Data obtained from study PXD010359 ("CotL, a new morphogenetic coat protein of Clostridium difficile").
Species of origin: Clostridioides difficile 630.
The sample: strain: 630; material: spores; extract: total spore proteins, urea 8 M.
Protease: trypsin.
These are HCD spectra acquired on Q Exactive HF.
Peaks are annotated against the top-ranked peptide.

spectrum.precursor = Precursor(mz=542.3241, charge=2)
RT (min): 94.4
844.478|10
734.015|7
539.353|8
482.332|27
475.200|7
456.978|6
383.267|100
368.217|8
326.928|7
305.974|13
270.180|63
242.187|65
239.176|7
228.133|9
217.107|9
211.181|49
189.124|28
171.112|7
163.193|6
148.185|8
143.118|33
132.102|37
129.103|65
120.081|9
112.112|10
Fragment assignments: 132.10: y1, 189.12: y2, 270.18: b2, 383.27: b3, 482.33: b4, 539.35: b5, 171.11: y2-H2O, 129.10: a1, 242.19: a2, 228.13: internal-NL
Assignment: [Carbamidomethyl]-VILVGENLGL
Estimated probability: 0.75
Also possible: anything else (0.25)
Neutral mass: 1082.634 Da